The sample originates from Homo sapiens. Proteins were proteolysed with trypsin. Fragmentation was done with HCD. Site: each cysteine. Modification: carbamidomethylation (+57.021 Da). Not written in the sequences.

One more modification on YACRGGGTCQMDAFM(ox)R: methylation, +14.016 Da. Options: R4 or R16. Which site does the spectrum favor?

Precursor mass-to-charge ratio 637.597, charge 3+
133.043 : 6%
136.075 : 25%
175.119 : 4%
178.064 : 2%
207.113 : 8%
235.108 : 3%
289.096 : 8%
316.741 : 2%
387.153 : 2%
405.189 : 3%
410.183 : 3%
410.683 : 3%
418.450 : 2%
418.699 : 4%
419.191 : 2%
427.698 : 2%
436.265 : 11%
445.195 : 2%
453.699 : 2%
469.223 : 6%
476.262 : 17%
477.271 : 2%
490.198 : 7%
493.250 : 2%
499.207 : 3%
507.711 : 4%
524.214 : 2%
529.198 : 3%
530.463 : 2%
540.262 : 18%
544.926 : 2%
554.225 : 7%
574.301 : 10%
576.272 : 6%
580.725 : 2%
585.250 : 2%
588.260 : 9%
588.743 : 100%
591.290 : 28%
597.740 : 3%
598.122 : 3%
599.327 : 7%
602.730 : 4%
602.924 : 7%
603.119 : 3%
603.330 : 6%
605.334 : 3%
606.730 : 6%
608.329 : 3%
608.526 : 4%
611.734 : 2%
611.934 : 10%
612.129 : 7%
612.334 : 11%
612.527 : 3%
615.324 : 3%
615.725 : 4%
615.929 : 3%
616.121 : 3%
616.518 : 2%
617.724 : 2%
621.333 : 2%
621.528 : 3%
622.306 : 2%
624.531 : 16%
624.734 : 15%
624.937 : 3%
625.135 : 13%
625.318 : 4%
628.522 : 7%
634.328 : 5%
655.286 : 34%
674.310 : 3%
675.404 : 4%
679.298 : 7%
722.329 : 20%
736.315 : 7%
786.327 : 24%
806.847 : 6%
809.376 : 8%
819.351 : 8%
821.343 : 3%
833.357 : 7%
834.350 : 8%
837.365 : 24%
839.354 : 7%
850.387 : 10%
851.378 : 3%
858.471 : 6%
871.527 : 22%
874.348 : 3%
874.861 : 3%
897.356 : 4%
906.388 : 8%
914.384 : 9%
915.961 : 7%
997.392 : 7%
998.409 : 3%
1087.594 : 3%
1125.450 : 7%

ion(s): y5 at 655.286, y6 at 786.327 and b8 at 837.365 | fits: R4 | does not fit: R16. The site is R4, and the peptide is written YACR(me)GGGTCQMDAFM(ox)R.

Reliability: 0.99
Marked peaks: 175.119 is y1, 469.223 is y3, 540.262 is y4, 655.286 is y5, 786.327 is y6, 914.384 is y7, 235.108 is b2, 679.298 is b6, 736.315 is b7, 837.365 is b8, 419.191 is b8^2+, 997.392 is b9, 499.207 is b9^2+, 1125.450 is b10, 476.262 is y4-CH4SO, 591.290 is y5-CH4SO, 722.329 is y6-CH4SO, 850.387 is y7-CH4SO, 897.356 is y7-NH3, 529.198 is y8-NH3^2+, 819.351 is b8-H2O, 410.183 is b8-H2O^2+, 490.198 is b9-H2O^2+, 554.225 is b10-H2O^2+, 207.113 is a2, 809.376 is a8, 445.195 is internal-CR(me)GG, 133.043 is imm(C(cam)), 136.075 is imm(Y), 410.683 is b8-H2O^2+ isotope